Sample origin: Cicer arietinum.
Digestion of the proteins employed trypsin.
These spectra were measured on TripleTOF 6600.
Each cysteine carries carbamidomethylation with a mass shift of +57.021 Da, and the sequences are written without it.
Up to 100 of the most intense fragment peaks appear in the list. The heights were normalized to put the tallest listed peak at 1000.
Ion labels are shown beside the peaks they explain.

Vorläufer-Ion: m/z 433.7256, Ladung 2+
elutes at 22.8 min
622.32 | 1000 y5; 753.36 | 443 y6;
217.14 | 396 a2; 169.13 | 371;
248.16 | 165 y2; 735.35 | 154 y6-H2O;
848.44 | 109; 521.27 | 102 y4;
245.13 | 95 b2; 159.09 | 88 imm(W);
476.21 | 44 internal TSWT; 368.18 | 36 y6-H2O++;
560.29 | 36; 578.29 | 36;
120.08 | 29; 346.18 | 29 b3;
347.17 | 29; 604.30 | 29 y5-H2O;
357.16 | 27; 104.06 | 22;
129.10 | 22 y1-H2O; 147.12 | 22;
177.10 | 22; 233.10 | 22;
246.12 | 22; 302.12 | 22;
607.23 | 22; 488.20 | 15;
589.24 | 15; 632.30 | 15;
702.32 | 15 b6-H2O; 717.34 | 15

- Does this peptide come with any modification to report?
  Negative.

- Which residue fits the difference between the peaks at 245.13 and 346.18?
  Observed difference: 101.05. Matching residue: threonine (T). Residue mass: 101.05.

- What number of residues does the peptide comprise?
  A total of 7 residues.

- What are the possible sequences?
    LMTSWTK, confident, 98%

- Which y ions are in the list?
  y2, y4, y5 and y6.

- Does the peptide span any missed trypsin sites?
  No missed sites.